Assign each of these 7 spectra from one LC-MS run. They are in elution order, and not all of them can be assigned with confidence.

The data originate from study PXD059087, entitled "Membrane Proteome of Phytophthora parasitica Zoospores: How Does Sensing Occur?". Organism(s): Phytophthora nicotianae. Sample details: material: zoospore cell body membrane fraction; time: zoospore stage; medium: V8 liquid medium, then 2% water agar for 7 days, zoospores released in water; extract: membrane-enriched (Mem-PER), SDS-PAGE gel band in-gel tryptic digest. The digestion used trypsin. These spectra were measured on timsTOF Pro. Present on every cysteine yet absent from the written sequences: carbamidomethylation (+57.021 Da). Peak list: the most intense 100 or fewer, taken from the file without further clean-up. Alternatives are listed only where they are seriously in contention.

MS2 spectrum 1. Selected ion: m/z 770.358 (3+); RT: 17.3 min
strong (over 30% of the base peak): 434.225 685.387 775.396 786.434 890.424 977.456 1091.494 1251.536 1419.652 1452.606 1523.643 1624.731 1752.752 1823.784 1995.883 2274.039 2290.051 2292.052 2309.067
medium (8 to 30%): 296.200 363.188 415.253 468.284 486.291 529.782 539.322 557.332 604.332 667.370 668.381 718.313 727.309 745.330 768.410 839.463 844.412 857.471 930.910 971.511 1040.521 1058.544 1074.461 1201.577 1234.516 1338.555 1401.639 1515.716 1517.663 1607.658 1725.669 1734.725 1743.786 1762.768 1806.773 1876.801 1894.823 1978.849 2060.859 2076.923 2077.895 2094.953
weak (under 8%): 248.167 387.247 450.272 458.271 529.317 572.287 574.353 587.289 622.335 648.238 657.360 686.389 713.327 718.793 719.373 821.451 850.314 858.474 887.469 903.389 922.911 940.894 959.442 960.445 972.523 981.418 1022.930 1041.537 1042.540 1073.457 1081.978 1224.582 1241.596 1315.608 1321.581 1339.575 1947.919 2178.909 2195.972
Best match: LTVTAAQTANSCNSDGNGIADTK
Reliability: confident
Bonds covered: 19 of 22 | Order not shown by the fragments: G16-N17, D21-K23
What each peak is: y3 = 363.188, y4 = 434.225, y6 = 604.332, y8 = 775.396, y9 = 890.424, y10 = 977.456, y11 = 1091.494, y12 = 1251.536, y13 = 1338.555, y14 = 1452.606, y15 = 1523.643, y17 = 1752.752, y18 = 1823.784, y19 = 1894.823, y20 = 1995.883, y21 = 2094.953, y22 = 2195.972, b4 = 415.253, b5 = 486.291, b6 = 557.332, b7 = 685.387, b8 = 786.434, b9 = 857.471, b10 = 971.511, b11 = 1058.544, b14 = 1419.652, b18 = 1762.768, y10-H2O = 959.442, y11-NH3 = 1074.461, y12-NH3 = 1234.516, y16-NH3 = 1607.658, y17-H2O = 1734.725, y18-NH3 = 1806.773, y18-H2O++ = 903.389, y19-H2O = 1876.801, y20-NH3 = 1978.849, y21-H2O = 2076.923, y21-NH3 = 2077.895, b3-H2O = 296.200, b5-H2O = 468.284, b6-H2O = 539.322, b7-H2O = 667.370, b9-H2O = 839.463, b11-H2O = 1040.521, b11-NH3 = 1041.537, b13-NH3 = 1315.608, b14-H2O = 1401.639, b15-NH3 = 1517.663, precursor = 2309.067, b7 13C = 686.389, b9 13C = 858.474, y10-H2O 13C = 960.445, b10 13C = 972.523, b11-NH3 13C = 1042.540

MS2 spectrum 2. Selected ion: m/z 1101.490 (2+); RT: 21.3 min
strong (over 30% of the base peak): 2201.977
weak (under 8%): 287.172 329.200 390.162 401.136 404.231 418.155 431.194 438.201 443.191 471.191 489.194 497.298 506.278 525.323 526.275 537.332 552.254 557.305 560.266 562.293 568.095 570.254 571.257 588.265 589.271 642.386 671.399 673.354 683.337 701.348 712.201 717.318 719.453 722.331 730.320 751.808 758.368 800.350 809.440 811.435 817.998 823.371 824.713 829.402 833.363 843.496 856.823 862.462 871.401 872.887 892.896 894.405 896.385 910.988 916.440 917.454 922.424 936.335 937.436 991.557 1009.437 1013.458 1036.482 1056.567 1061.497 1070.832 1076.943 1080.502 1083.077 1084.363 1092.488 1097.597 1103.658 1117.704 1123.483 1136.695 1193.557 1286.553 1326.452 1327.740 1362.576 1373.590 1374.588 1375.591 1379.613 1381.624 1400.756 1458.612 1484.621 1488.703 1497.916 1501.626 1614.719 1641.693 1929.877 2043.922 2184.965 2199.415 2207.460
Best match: SADGSAVIQSYNDATCGTAGTR
Reliability: confident
Bonds covered: 14 of 21 | Order not shown by the fragments: S1-A2, D3-S5, G17-T18, A19-R22
What each peak is: y4 = 404.231, y6 = 562.293, y7 = 722.331, y8 = 823.371, y9 = 894.405, y10 = 1009.437, y11 = 1123.483, y12 = 1286.553, y13 = 1373.590, y14 = 1501.626, y15 = 1614.719, y20 = 2043.922, b5 = 418.155, b6 = 489.194, b7 = 588.265, b8 = 701.348, b9 = 829.402, b10 = 916.440, b12 = 1193.557, b14 = 1379.613, y14-NH3 = 1484.621, y20-H2O++ = 1013.458, b6-H2O = 471.191, b7-H2O = 570.254, b8-H2O = 683.337, b11-H2O = 1061.497, b14-NH3 = 1362.576, a5 = 390.162, a7 = 560.266, a8 = 673.354, precursor-H2O++ = 1092.488, precursor = 2201.977, b7-H2O 13C = 571.257, b7 13C = 589.271

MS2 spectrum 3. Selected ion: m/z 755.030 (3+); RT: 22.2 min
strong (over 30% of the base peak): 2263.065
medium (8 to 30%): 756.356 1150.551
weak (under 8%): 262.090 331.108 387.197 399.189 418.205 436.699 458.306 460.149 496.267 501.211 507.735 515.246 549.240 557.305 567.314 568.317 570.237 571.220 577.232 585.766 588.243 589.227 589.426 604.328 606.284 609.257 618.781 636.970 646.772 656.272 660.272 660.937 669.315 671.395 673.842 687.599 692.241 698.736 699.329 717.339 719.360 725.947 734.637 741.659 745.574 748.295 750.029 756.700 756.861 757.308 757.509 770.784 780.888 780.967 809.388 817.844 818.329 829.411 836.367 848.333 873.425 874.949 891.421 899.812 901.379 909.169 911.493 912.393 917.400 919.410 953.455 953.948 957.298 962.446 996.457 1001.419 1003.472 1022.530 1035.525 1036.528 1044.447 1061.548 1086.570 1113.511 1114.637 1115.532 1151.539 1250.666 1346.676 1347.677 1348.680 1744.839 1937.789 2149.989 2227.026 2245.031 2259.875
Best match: LGSTCSPDVPVPSDNYVGDKR
Reliability: fairly confident
Bonds covered: 8 of 20 | Order not shown by the fragments: G2-S3, T4-C5, P10-V11, P12-R21
What each peak is: y10 = 1150.551, y12 = 1346.676, y12++ = 673.842, y14++ = 780.888, y15++ = 829.411, y16 = 1744.839, y18++ = 1003.472, y18+++ = 669.315, y20 = 2149.989, b8 = 818.329, b9 = 917.400, b11 = 1113.511, y5-NH3 = 557.305, b5-H2O = 501.211, b6-H2O = 588.243, b10-H2O = 996.457, precursor = 2263.065

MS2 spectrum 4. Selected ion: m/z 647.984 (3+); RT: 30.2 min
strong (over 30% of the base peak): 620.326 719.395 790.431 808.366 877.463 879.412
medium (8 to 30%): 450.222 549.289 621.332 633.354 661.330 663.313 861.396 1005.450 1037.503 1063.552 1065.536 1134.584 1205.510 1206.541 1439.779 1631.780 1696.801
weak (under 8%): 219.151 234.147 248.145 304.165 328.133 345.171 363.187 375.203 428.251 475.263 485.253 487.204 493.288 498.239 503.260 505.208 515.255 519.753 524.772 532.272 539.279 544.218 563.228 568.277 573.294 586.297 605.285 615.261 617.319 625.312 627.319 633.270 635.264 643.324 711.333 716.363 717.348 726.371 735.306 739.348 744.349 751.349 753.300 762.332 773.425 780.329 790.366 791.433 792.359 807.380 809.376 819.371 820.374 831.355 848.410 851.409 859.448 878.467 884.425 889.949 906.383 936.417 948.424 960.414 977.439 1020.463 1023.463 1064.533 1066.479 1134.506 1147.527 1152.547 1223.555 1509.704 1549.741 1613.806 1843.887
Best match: VFGAGATGM[+15.9949]AWSAVAVSESK
Reliability: confident
Bonds covered: 15 of 19 | Order not shown by the fragments: V1-F2, G5-A6, T7-G8, S19-K20
What each peak is: y2 = 234.147, y3 = 363.187, y4 = 450.222, y5 = 549.289, y6 = 620.326, y7 = 719.395, y8 = 790.431, y9 = 877.463, y10 = 1063.552, y10++ = 532.272, y11 = 1134.584, y18++ = 848.410, b3 = 304.165, b4 = 375.203, b6 = 503.260, b8 = 661.330, b9 = 808.366, b10 = 879.412, b13 = 1223.555, y3-H2O = 345.171, y9-H2O = 859.448, y14-H2O++ = 711.333, y16-H2O = 1549.741, b6-H2O = 485.253, b7-H2O = 586.297, b8-H2O = 643.324, b9-H2O = 790.366, b10-H2O = 861.396, b12-H2O = 1134.506, a2 = 219.151, a10 = 851.409, y6 13C = 621.332, y8 13C = 791.433, b9 13C = 809.376, y9 13C = 878.467

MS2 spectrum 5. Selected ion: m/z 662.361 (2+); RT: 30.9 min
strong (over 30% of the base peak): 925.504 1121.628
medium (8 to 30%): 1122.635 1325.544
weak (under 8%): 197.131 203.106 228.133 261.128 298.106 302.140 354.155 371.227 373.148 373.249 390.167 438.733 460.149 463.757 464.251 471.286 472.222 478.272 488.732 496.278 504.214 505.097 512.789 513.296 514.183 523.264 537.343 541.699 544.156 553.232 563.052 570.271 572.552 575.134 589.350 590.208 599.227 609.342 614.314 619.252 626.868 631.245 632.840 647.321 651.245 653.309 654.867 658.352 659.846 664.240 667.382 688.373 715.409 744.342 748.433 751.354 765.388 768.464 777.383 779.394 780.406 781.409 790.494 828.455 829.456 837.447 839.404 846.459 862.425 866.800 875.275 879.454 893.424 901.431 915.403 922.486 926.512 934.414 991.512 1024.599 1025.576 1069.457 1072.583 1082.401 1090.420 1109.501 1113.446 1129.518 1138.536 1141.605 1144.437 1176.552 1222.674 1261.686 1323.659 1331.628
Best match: TTPVPYEYIIK
Reliability: leaning
What each peak is: y6 = 828.455, y7 = 925.504, y8++ = 512.789, y9 = 1121.628, y10 = 1222.674, b2 = 203.106, b5 = 496.278, b5-H2O = 478.272, internal PV = 197.131, internal PYE = 390.167, internal PYEY = 553.232, y6 13C = 829.456, y7 13C = 926.512, y9 13C = 1122.635

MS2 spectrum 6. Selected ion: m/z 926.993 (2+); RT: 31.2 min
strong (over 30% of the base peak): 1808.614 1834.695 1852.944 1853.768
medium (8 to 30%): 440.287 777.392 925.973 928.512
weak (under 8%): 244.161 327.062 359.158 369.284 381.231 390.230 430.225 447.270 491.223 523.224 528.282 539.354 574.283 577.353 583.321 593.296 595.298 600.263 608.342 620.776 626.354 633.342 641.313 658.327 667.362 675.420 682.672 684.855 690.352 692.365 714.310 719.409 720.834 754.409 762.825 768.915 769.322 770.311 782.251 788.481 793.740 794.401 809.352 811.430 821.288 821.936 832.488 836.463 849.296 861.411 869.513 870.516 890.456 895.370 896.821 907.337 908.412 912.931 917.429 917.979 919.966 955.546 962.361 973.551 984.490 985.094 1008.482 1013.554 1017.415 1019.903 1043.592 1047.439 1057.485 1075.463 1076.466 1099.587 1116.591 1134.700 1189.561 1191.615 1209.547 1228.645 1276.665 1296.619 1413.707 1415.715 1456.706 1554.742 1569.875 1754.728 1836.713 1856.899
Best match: VLALNDQGDGPYAVPVPK
Reliability: fairly confident
Bonds covered: 6 of 17 | Order not shown by the fragments: V1-L4, N5-D6, D9-A13, P15-K18
What each peak is: y4 = 440.287, y5 = 539.354, y11 = 1099.587, y14 = 1456.706, b6 = 626.354, b7 = 754.409, b8 = 811.430, b14 = 1413.707, b6-H2O = 608.342, b8-NH3 = 794.401, b13-H2O = 1296.619, precursor-H2O++ = 917.979

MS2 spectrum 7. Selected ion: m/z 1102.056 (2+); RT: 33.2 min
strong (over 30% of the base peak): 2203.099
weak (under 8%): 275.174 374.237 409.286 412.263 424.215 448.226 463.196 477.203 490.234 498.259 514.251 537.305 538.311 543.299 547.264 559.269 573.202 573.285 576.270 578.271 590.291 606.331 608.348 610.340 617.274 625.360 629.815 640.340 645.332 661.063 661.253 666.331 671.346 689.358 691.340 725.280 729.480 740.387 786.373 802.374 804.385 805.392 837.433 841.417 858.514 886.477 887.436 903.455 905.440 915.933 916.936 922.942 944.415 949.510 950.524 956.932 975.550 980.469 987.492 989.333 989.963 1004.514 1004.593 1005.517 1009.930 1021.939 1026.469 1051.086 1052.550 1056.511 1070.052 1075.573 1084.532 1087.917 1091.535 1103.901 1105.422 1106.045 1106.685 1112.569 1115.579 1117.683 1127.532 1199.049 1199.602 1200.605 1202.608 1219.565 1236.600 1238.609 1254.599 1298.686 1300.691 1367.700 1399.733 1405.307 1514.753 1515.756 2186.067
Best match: ILDM[+15.9949]TVDTVSYLNNAYVAGK
Reliability: fairly confident
Bonds covered: 12 of 19 | Order not shown by the fragments: I1-T5, A18-K20
What each peak is: y3 = 275.174, y4 = 374.237, y5 = 537.305, y6 = 608.348, y9 = 949.510, y10 = 1112.569, y11 = 1199.602, y12 = 1298.686, y13 = 1399.733, y14 = 1514.753, b5 = 590.291, b6 = 689.358, b7 = 804.385, b8 = 905.440, b9 = 1004.514, b10 = 1091.535, b11 = 1254.599, b12 = 1367.700, y17-NH3++ = 922.942, y18-NH3++ = 980.469, b6-CH4SO = 625.360, b6-H2O = 671.346, b7-CH4SO = 740.387, b7-H2O = 786.373, b8-H2O = 887.436, b11-H2O = 1236.600, precursor-CH4SO++ = 1070.052, precursor = 2203.099, b7 13C = 805.392, b9 13C = 1005.517, y11 13C = 1200.605, y14 13C = 1515.756